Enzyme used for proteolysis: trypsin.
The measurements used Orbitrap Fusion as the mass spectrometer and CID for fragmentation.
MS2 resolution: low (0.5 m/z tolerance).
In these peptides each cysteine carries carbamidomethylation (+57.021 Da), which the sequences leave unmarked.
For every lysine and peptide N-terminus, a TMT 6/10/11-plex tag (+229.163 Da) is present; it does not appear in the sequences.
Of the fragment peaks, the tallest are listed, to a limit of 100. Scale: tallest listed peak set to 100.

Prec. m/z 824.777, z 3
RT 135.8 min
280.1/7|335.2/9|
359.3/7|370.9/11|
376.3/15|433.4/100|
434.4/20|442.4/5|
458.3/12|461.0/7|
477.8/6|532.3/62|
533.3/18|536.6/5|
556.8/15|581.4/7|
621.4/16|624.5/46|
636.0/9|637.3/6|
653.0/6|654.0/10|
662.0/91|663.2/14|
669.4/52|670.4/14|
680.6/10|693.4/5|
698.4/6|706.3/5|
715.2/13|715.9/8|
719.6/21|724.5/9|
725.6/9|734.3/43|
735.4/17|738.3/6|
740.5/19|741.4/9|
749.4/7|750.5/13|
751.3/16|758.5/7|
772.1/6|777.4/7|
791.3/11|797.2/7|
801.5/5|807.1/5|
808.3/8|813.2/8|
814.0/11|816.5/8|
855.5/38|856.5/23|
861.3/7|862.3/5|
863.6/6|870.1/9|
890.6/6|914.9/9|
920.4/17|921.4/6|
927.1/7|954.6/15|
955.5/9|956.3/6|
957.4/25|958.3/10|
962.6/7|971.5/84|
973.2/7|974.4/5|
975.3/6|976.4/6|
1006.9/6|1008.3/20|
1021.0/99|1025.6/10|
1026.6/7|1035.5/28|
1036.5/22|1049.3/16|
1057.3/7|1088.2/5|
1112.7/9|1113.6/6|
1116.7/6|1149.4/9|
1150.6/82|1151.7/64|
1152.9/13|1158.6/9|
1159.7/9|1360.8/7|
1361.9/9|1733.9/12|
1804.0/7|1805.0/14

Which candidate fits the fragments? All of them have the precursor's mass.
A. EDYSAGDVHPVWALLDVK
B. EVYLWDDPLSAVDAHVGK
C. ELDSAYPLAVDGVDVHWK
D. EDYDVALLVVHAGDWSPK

Option: B; peptide: EVYLWDDPLSAVDAHVGK. Looking at matched b and y ions, we get 7 for A, 30 for B, 6 for C and 11 for D.

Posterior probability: 99%
Fragment annotation: y4^2 (335.2); y5^2 (370.9); y1 (376.3); y2 (433.4); y2 iso1 (434.4); b2 (458.3); y7^2 (477.8); y3 (532.3); y3 iso1 (533.3); y9^2 (556.8); b3 (621.4); b8^2 (624.5); y11-18^2 (653.0); y11^2 (662.0); y4 (669.4); y4 iso1 (670.4); y12^2 (719.6); b10^2 (724.5); b4 (734.3); b4 iso1 (735.4); y5 (740.5); y5 iso1 (741.4); y6 (855.5); y6 iso1 (856.5); y14^2 (870.1); b5 (920.4); b5 iso1 (921.4); y7 (954.6); y7 iso1 (955.5); b15^2 (971.5); y16^2 (1008.3); y8 (1025.6); y8 iso1 (1026.6); b6 (1035.5); b6 iso1 (1036.5); b17^2 or y17-17^2 (1049.3); y9 (1112.7); y9 iso1 (1113.6); b7 (1150.6); b7 iso1 (1151.7); b9 (1360.8); b14 (1804.0)